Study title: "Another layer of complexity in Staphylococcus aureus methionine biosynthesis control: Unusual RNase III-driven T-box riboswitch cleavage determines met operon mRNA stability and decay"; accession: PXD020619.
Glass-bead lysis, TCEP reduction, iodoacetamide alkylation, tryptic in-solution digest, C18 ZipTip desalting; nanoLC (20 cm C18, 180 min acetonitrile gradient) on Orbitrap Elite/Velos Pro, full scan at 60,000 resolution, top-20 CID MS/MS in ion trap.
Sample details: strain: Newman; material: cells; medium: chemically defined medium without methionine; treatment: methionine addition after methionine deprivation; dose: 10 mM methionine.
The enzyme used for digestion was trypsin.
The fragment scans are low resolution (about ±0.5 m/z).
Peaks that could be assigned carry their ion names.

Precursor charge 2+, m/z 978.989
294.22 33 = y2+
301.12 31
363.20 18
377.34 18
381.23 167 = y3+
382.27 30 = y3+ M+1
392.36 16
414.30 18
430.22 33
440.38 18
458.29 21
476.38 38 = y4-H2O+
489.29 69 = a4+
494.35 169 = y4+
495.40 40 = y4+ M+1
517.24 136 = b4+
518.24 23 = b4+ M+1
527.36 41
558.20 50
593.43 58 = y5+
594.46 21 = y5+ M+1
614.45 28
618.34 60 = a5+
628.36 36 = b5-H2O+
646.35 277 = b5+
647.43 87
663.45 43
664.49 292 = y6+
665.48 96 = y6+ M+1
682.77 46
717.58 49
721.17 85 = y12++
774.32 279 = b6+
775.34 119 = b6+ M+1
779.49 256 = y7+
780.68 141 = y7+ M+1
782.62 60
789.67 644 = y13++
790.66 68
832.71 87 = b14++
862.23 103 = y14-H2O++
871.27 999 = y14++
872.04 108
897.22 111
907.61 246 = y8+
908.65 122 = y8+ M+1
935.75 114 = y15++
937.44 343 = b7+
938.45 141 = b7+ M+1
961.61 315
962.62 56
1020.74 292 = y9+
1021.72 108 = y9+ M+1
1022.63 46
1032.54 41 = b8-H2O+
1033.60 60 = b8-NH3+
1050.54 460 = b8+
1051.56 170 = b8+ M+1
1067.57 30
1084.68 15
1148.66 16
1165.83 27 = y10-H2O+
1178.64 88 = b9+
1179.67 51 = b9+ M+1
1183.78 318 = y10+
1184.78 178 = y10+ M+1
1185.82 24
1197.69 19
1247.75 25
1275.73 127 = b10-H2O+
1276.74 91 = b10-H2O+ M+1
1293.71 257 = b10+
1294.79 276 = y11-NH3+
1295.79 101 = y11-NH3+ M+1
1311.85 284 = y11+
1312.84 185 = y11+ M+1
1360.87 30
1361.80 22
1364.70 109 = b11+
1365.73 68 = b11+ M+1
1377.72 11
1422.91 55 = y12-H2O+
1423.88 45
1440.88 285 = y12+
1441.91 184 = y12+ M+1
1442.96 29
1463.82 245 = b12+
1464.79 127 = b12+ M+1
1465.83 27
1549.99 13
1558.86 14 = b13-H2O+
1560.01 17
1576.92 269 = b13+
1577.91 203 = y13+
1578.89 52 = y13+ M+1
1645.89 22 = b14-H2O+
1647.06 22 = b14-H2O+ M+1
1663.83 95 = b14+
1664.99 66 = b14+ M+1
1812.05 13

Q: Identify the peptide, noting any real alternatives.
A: {"SEYHEQYLKDAVLSFK": "high"}